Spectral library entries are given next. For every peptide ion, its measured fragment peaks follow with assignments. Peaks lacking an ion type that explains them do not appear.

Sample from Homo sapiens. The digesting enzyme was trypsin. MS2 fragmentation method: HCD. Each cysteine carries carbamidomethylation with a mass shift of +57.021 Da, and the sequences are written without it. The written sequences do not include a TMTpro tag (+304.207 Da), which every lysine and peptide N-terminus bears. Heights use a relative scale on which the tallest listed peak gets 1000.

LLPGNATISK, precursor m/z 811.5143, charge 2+
(269.125,92) internal PGN;
(305.215,400) intact tag;
(340.161,79) internal PGNA;
(390.306,318) a1;
(418.300,1000) b1;
(451.321,571) y1;
(503.390,112) a2;
(531.385,783) b2;
(538.354,422) y2;
(651.435,180) y3;
(752.485,192) y4;
(823.521,83) y5;
(870.539,92) b6;
(971.581,80) b7;
(994.586,80) y7;
(1073.623,70) y8-H2O;
(1084.678,80) b8;
(1091.641,500) y8;
(1204.722,137) y9
Probability correct: 99%

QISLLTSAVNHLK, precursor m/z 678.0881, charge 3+
(110.071,799) imm(H);
(252.109,106) internal NH;
(305.215,204) intact tag;
(351.237,149) y3++;
(433.275,261) b1;
(451.322,1000) y1;
(546.359,174) b2;
(564.406,564) y2;
(615.381,172) b3-H2O;
(633.391,375) b3;
(701.465,225) y3;
(728.465,80) b4-H2O;
(746.475,523) b4;
(815.506,187) y4;
(859.563,251) b5;
(960.605,89) b6;
(1029.629,74) b7-H2O;
(1100.669,78) b8-H2O;
(1101.669,105) b8-H2O M+1
Probability correct: 99%

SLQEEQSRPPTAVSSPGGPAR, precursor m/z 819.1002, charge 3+
(175.119,376) y1;
(326.182,165) y3-NH3;
(392.248,145) b1;
(505.331,113) b2;
(537.277,171) y6-NH3;
(554.303,219) y6;
(597.316,158) y13++;
(597.817,200) y13++ M+1;
(631.836,206) b8++;
(632.337,248) b8++ M+1;
(633.391,147) b3;
(728.368,140) y8;
(762.432,143) b4;
(782.910,115) y16++;
(813.430,130) precursor-NH3+++;
(847.434,101) y17++;
(891.476,142) b5;
(899.475,99) b14-NH3++;
(1096.573,117) y12;
(1097.574,131) y12 M+1;
(1193.624,833) y13;
(1194.626,1000) y13 M+1
Probability correct: 99%

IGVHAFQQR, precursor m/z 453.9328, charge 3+
(110.071,1000) imm(H);
(112.087,17) imm(R-NH3);
(120.081,35) imm(F);
(158.092,31) y1-NH3;
(175.119,96) y1;
(181.108,38) internal HA-CO;
(209.103,55) internal HA;
(286.151,51) y2-NH3;
(294.156,15) internal GVH;
(303.177,29) y2;
(305.215,20) intact tag;
(356.228,101) b4++;
(390.305,26) a1;
(391.747,37) b5++;
(393.704,91) y6++;
(414.208,25) y3-NH3;
(418.299,65) b1;
(431.235,54) y3;
(475.321,342) b2;
(546.394,148) a3;
(561.277,20) y4-NH3;
(574.389,371) b3;
(578.303,252) y4;
(632.314,21) y5-NH3;
(649.340,468) y5;
(786.398,131) y6;
(942.488,103) y8
Probability correct: 99%